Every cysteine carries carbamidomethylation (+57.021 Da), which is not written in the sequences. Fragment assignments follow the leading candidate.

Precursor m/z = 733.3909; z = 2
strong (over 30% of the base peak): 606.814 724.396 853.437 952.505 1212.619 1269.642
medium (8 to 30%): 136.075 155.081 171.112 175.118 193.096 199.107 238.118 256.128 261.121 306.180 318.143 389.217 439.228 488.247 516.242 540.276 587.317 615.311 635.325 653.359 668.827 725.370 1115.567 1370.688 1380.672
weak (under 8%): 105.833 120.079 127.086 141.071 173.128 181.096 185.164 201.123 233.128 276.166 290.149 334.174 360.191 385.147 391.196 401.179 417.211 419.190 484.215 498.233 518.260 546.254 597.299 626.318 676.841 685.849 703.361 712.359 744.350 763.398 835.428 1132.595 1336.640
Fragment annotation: -
Hits: unassigned
Precursor neutral mass: 1464.767 Da

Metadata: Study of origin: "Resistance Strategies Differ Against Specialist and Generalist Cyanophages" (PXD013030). Proteolysis was carried out with trypsin. Recorded with HCD fragmentation (instrument: Q Exactive).